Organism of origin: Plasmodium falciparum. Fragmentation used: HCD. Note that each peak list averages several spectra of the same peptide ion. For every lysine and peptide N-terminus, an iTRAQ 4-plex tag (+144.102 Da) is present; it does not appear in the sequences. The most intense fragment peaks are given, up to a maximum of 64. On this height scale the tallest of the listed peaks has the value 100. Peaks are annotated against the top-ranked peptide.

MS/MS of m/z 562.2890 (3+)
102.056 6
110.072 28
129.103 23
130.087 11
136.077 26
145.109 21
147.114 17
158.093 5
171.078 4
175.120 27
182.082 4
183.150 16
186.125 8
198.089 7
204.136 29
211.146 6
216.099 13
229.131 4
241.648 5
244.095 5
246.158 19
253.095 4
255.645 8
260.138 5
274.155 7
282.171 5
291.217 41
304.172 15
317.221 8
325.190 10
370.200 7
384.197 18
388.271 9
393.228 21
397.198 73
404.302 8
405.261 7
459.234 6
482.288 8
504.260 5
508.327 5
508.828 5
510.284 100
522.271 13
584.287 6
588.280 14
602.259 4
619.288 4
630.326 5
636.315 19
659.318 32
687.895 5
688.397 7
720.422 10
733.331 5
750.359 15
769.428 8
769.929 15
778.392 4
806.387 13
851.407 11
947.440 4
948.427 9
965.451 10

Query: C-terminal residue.
The residue is arginine (R).

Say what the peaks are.
510.284 b3, 397.198 b2, 110.072 immonium H, 175.120 y1, 145.109 whole tag, 393.228 y3, 636.315 y5, 246.158 y2, 183.150 internal IP-CO, 750.359 y6, 304.172 b4(2+), 216.099 internal NT, 522.271 y4, 851.407 y7, 965.451 y8, 325.190 internal PLN, 720.422 b5, 948.427 y8-NH3, 482.288 a3, 255.645 b3(2+), 198.089 internal NT-H2O, 211.146 internal IP, 102.056 immonium E, 733.331 y6-NH3, 158.093 y1-NH3, 282.171 b1, 504.260 y4-H2O, 244.095 internal NE, 229.131 y2-NH3, 947.440 y8-H2O, 619.288 y5-NH3

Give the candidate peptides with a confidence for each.
HDIPLNTNNEFAR
Estimated probability: 0.99
Runners-up: none found

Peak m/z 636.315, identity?
m/z: 636.315 | Ion: y5 | Description: the last 5 residues (NEFAR), charge 1+

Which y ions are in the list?
y1, y2, y3, y4, y5, y6, y7 and y8.

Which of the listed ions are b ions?
b1, b2, b3, b4 and b5.